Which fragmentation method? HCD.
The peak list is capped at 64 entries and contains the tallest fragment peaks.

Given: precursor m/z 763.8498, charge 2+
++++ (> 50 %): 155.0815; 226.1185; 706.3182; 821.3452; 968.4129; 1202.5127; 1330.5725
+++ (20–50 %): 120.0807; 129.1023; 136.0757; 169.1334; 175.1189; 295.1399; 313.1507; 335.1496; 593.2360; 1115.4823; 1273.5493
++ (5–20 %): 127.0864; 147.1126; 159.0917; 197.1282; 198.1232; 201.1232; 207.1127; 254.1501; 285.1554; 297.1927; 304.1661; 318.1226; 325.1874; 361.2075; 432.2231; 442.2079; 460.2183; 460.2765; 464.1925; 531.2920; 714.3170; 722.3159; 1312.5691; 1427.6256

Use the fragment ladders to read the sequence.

A neutral mass of 1525.685 Da follows from the precursor at m/z 763.8498 with charge 2+.

y series read C-terminus first; origin at water plus a proton (19.018):
y1 175.1189: +156.1011 = R
y2 335.1496: +160.0307 = C(+57.02)
y3 464.1925: +129.0429 = E
y4 593.2360: +129.0435 = E
y5 706.3182: +113.0822 = L/I
y6 821.3452: +115.0270 = D
y7 968.4129: +147.0677 = F
y8 1115.4823: +147.0694 = F
y9 1202.5127: +87.0304 = S
y10 1273.5493: +71.0366 = A
y11 1330.5725: +57.0232 = G
y12 1427.6256: +97.0531 = P
Final y -> MH+: 99.07 = V

b ladder from the N-terminus, baseline proton = 1.007:
b2 197.1282: +196.1209 = a gap (could be P + V, in either order)
b3 254.1501: +57.0219 = G
b4 325.1874: +71.0373 = A

The match is the peptide VPGASFFDIEEC(+57.02)R. Its calculated mass is 1525.687 Da. The steps do not tell L from I, so the letters chosen there are not shown by the ladders.

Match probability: 0.99
Ions assigned:
- immonium F, 120.0807
- int. PG-CO, 127.0864
- int. PG, 155.0815
- a2, 169.1334
- y1, 175.1189
- b2, 197.1282
- int. PGA, 226.1185
- b3, 254.1501
- a4, 297.1927
- int. PGAS, 313.1507
- y2-NH3, 318.1226
- b4, 325.1874
- y2, 335.1496
- int. PGASF, 460.2183
- y3, 464.1925
- y4, 593.2360
- y5, 706.3182
- y12^2+, 714.3170
- y6, 821.3452
- y7, 968.4129
- y8, 1115.4823
- y9, 1202.5127
- y10, 1273.5493
- y11-H2O, 1312.5691
- y11, 1330.5725
- y12, 1427.6256